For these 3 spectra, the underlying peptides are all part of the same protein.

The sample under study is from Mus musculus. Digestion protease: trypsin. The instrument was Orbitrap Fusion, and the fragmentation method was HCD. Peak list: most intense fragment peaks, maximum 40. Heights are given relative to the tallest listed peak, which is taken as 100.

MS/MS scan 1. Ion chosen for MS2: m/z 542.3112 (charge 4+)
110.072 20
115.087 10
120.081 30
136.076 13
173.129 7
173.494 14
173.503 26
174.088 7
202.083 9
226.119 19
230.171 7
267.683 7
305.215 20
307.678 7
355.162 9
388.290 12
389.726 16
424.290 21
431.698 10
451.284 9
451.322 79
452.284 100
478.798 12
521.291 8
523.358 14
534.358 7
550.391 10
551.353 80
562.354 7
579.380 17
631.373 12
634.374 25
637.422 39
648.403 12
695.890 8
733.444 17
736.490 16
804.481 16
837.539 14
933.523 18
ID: (tmtpro)-FVPQEMGVHTVSVK(tmtpro)
Reliability: 99%
Alternatives: -
What each peak is:
110.072 20 immonium H
115.087 10 unknown
120.081 30 immonium F
136.076 13 unknown
173.129 7 unknown
173.494 14 unknown
173.503 26 unknown
174.088 7 unknown
202.083 9 unknown
226.119 19 int(PQ)
230.171 7 unknown
267.683 7 unknown
305.215 20 intact tag
307.678 7 unknown
355.162 9 int(PQE)
388.290 12 unknown
389.726 16 unknown
424.290 21 a1
431.698 10 unknown
451.284 9 unknown
451.322 79 y1
452.284 100 b1
478.798 12 y6-H2O 2+
521.291 8 unknown
523.358 14 a2
534.358 7 unknown
550.391 10 y2
551.353 80 b2
562.354 7 unknown
579.380 17 unknown
631.373 12 y9 2+
634.374 25 unknown
637.422 39 y3
648.403 12 b3
695.890 8 y10 2+
733.444 17 unknown
736.490 16 y4
804.481 16 unknown
837.539 14 y5
933.523 18 unknown

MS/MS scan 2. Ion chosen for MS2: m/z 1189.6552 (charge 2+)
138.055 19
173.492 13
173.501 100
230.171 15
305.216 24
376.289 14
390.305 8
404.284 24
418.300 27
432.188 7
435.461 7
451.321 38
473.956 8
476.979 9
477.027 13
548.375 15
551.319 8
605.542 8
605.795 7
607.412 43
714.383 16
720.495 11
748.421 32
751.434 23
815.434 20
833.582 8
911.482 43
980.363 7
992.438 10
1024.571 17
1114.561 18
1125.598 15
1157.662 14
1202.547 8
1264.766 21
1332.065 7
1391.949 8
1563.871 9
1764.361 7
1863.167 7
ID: (tmtpro)-VM(ox)YTPMAPGNYLIGVK(tmtpro)
Reliability: 99%
Alternatives: -
What each peak is:
138.055 19 unknown
173.492 13 unknown
173.501 100 unknown
230.171 15 unknown
305.216 24 intact tag
376.289 14 a1
390.305 8 unknown
404.284 24 b1
418.300 27 unknown
432.188 7 int(PGNY)
435.461 7 unknown
451.321 38 y1
473.956 8 unknown
476.979 9 unknown
477.027 13 unknown
548.375 15 unknown
551.319 8 b2
605.542 8 unknown
605.795 7 unknown
607.412 43 y3
714.383 16 b3
720.495 11 y4
748.421 32 unknown
751.434 23 b4-CH4SO
815.434 20 b4
833.582 8 y5
911.482 43 unknown
980.363 7 unknown
992.438 10 unknown
1024.571 17 unknown
1114.561 18 b7
1125.598 15 unknown
1157.662 14 parent-CH4SO 2+
1202.547 8 unknown
1264.766 21 y9
1332.065 7 unknown
1391.949 8 unknown
1563.871 9 unknown
1764.361 7 unknown
1863.167 7 unknown

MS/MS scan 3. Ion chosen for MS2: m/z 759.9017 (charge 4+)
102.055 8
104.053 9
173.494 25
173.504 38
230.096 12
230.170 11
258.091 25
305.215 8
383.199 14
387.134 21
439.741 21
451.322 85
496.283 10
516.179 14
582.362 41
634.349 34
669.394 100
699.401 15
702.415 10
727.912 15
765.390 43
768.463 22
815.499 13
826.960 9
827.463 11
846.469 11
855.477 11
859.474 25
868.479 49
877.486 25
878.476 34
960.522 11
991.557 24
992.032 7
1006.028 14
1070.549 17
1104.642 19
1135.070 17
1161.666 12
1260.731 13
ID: (tmtpro)-AGSNMLLIGVHGPTTPC(cam)EEVSMK(tmtpro)
Reliability: 99%
Alternatives: -
What each peak is:
102.055 8 immonium E
104.053 9 immonium M
173.494 25 unknown
173.504 38 unknown
230.096 12 int(PC(cam)-CO)
230.170 11 unknown
258.091 25 int(PC(cam))
305.215 8 intact tag
383.199 14 unknown
387.134 21 int(PC(cam)E)
439.741 21 unknown
451.322 85 y1
496.283 10 unknown
516.179 14 int(PC(cam)EE)
582.362 41 y2
634.349 34 b4
669.394 100 y3
699.401 15 b11 2+
702.415 10 unknown
727.912 15 b12 2+
765.390 43 b5
768.463 22 y4
815.499 13 unknown
826.960 9 b14 2+
827.463 11 b14 2+ isotope
846.469 11 unknown
855.477 11 unknown
859.474 25 unknown
868.479 49 b15-H2O 2+
877.486 25 b15 2+
878.476 34 b6
960.522 11 unknown
991.557 24 b7
992.032 7 unknown
1006.028 14 b17 2+
1070.549 17 b18 2+
1104.642 19 b8
1135.070 17 b19 2+
1161.666 12 b9
1260.731 13 b10

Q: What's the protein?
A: Filamin-B (Flnb, Q80X90).